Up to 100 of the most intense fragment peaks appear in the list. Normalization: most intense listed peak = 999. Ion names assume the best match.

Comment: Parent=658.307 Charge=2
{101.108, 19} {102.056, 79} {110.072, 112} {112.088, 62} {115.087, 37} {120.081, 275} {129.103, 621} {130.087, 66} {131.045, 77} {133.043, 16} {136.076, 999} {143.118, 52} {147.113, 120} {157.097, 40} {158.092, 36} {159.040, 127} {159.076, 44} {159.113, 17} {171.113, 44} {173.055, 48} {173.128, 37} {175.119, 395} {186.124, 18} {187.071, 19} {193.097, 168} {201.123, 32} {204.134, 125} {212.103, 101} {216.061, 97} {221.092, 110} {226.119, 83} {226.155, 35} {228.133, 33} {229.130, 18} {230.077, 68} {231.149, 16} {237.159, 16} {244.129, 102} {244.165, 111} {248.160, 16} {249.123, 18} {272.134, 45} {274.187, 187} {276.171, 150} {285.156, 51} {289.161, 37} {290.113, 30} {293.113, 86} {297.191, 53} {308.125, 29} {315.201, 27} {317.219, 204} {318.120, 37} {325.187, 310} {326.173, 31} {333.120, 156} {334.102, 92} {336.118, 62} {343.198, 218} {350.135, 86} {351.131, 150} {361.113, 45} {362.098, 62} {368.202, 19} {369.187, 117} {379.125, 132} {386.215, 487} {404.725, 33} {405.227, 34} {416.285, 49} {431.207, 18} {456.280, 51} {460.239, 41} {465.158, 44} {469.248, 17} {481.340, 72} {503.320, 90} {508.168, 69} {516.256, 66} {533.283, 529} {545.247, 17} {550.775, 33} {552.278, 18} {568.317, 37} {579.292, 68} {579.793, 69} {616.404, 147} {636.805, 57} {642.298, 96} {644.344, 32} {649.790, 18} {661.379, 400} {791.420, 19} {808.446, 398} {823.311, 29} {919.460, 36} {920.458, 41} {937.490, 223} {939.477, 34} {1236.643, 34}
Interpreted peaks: 175.119 = y1 | 289.161 = y2 | 386.215 = y3 | 533.283 = y4 | 661.379 = y5 | 808.446 = y6 | 404.725 = y6^2 | 937.490 = y7 | 469.248 = y7^2 | 550.775 = y8^2 | 579.292 = y9^2 | 159.040 = b1 | 216.061 = b2 | 379.125 = b3 | 508.168 = b4 | 158.092 = y1-17 | 272.134 = y2-17 | 368.202 = y3-18 | 369.187 = y3-17 | 516.256 = y4-17 | 791.420 = y6-17 | 920.458 = y7-17 | 460.239 = y7-18^2 | 361.113 = b3-18 | 131.045 = a1 | 351.131 = a3 | 649.790 = p-17^2 | 193.097 = GY-28 internal | 212.103 = PN internal | 221.092 = GY internal | 276.171 = FK internal | 293.113 = YE internal | 350.135 = GYE internal | 552.278 = EFKF internal | 101.108 = K immonium | 102.056 = E immonium | 112.088 = R-17 immonium | 120.081 = F immonium | 136.076 = Y immonium | 405.227 = y6^2 iso1 | 579.793 = y9^2 iso1
Proposed peptide: (+43.01)-DGYEFKFPNR
Match probability: 0.99
Elemental formula: C60H82N16O18
Species: Homo sapiens
Stretches of unproven order: none

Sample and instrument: Organism of origin: Homo sapiens. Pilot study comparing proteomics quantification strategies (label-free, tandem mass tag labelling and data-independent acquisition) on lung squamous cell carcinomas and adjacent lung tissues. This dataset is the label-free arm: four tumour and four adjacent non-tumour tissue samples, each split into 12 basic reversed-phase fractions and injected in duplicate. Sample conditions: material: lung tissue; clinical group: lung squamous cell carcinoma tumor; method: label-free LC-MS/MS, Q Exactive, basic reversed-phase fractionation; fraction: bRPLC fraction 02. Peptide fragmentation: HCD.